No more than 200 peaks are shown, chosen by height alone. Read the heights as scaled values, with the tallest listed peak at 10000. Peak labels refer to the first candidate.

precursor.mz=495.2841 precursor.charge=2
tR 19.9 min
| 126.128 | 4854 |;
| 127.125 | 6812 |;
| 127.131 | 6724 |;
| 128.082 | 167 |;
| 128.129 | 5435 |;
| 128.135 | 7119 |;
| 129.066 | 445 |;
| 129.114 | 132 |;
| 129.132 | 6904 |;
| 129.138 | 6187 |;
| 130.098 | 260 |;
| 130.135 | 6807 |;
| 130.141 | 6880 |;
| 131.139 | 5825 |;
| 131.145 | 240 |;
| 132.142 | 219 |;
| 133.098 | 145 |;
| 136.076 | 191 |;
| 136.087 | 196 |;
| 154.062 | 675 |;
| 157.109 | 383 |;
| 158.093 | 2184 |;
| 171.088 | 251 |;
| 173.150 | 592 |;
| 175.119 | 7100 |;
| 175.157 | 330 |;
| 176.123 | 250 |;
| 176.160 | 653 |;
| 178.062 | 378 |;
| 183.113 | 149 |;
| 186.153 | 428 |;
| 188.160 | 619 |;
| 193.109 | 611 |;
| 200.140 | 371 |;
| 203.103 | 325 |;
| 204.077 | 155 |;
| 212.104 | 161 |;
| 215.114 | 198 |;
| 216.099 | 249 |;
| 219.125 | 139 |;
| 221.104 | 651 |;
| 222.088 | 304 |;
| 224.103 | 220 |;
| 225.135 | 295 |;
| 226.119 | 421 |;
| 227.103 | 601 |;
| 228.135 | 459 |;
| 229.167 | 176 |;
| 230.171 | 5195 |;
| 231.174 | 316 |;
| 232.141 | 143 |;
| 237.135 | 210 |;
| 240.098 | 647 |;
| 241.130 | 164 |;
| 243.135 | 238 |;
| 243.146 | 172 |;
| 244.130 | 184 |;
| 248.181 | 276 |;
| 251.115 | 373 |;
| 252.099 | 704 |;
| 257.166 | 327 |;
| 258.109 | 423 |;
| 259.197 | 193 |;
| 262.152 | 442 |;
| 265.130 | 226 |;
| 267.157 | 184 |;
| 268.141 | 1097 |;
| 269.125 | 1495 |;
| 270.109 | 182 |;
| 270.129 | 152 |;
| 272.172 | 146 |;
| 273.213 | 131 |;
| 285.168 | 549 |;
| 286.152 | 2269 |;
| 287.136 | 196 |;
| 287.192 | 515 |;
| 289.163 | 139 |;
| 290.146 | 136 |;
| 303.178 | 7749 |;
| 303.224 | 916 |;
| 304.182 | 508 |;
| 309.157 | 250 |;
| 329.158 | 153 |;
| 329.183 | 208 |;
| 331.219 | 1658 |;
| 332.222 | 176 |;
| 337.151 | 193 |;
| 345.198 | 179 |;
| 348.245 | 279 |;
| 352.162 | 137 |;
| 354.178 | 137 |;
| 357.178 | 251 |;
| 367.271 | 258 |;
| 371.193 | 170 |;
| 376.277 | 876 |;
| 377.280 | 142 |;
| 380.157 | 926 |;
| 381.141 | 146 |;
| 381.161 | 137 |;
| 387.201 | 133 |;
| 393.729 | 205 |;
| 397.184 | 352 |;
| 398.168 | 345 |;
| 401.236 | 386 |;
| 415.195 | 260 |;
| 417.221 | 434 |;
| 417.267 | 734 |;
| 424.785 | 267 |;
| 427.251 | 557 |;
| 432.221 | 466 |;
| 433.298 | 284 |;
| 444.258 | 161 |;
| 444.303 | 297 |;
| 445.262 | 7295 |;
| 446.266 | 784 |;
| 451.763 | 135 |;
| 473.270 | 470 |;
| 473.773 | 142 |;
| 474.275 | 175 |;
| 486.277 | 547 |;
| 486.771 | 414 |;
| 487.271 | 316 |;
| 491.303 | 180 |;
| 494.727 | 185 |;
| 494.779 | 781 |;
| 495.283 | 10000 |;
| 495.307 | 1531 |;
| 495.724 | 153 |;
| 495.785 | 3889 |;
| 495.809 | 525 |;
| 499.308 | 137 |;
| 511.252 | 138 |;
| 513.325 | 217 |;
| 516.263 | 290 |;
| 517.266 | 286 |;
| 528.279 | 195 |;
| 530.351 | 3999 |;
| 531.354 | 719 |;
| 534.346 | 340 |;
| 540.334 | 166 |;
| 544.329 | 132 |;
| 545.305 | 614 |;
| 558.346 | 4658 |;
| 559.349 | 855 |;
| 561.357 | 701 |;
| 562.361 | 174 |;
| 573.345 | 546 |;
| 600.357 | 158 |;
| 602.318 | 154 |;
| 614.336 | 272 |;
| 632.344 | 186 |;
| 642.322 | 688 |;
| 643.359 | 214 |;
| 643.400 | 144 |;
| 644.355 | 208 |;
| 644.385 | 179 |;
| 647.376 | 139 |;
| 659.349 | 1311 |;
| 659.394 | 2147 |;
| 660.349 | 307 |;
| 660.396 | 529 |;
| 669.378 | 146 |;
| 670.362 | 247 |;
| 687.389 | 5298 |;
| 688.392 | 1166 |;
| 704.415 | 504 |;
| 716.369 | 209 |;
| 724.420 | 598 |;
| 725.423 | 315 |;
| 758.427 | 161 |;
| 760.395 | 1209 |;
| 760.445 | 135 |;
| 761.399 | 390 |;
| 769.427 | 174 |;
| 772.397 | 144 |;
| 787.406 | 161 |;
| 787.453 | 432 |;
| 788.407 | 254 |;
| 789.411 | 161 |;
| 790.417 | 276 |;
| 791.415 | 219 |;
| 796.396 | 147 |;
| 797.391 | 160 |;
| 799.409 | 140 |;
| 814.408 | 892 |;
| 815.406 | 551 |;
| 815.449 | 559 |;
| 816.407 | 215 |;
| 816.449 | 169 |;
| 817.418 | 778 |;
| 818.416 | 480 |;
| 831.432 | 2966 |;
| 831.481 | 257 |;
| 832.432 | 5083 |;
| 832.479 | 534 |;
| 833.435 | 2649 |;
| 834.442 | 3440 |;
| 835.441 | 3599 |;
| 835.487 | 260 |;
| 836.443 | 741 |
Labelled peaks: 175.119 is y1; 232.141 is y2; 303.178 is y3; 417.221 is y4; 659.349 is y6; 331.219 is b1; 444.303 is b2; 573.345 is b3; 687.389 is b4; 758.427 is b5; 815.449 is b6; 157.109 is y1-H2O; 158.093 is y1-NH3; 215.114 is y2-NH3; 285.168 is y3-H2O; 286.152 is y3-NH3; 642.322 is y6-NH3; 669.378 is b4-H2O; 670.362 is b4-NH3; 303.224 is a1; 659.394 is a4; 787.453 is a6; 486.277 is prec-H2O++; 486.771 is prec-NH3++; 495.283 is prec++; 357.178 is int(IEN); 129.114 is R immonium; 230.171 is cleaved tag; 126.128 is reporter; 127.125 is reporter; 127.131 is reporter; 128.129 is reporter; 128.135 is reporter; 129.132 is reporter; 129.138 is reporter; 130.135 is reporter; 130.141 is reporter; 131.139 is reporter; 131.145 is reporter; 132.142 is reporter 13C; 176.123 is y1 13C; 231.174 is cleaved tag 13C; 304.182 is y3 13C; 332.222 is b1 13C; 487.271 is prec-NH3++ 13C; 495.785 is prec++ 13C; 660.349 is y6 13C; 660.396 is a4 13C; 688.392 is b4 13C; 816.449 is b6 13C
Possible peptides:
* (tmt)-TIENAGR (low)
Neutral mass: 988.554 Da

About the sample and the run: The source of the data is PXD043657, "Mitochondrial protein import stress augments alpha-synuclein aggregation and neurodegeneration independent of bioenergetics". The sample was prepared from Mus musculus. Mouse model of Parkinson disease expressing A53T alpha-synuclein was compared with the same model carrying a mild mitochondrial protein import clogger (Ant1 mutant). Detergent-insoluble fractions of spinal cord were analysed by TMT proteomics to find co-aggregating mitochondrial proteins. Sample details: material: spinal cord, Triton X-100 insoluble fraction; extract: 0.5% Triton X-100 insoluble fraction. Proteins were subjected to digestion with trypsin. Instrument | Orbitrap Fusion Lumos.